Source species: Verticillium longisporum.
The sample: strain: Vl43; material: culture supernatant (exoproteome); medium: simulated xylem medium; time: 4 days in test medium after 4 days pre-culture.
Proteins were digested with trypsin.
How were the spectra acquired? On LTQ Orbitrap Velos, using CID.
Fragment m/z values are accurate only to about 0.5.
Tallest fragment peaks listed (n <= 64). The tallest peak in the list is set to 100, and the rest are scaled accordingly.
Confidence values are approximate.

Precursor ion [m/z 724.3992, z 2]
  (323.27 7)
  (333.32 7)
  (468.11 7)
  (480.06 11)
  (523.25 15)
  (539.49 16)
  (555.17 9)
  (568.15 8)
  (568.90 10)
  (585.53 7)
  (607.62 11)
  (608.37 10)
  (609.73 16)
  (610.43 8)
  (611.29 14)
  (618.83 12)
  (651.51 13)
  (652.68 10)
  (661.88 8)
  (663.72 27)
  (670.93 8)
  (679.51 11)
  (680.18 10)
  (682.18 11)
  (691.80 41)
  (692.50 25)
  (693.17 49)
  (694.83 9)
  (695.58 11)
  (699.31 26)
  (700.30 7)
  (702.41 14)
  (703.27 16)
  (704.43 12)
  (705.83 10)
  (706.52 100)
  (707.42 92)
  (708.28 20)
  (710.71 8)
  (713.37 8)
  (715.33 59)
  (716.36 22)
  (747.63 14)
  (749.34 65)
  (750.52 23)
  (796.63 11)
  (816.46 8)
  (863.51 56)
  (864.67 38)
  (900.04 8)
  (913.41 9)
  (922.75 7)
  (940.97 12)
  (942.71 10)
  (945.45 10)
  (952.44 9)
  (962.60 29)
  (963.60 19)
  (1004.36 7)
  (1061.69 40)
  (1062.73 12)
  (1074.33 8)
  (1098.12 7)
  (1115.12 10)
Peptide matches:
  VSSIVVNPGYVASR (0.90)
Mods: none
Molecular formula: C64H106N18O20
Theoretical neutral mass: 1446.7831 Da
Backbone bonds with an ion: 6 of 13
Measured neutral mass: 1446.784 Da
Order not fixed by the main ion series: V1-I4, G9-V11, A12-R14
Labelled peaks:
| m/z | ion |
|---|---|
| 333.32 | y3+ |
| 749.34 | y7+ |
| 863.51 | y8+ |
| 962.60 | y9+ |
| 1061.69 | y10+ |
| 585.53 | b6+ |
| 699.31 | b7+ |
| 796.63 | b8+ |
| 715.33 | parent-H2O++ |
| 700.30 | b7+ iso1 |
| 750.52 | y7+ iso1 |
| 864.67 | y8+ iso1 |
| 963.60 | y9+ iso1 |
| 1062.73 | y10+ iso1 |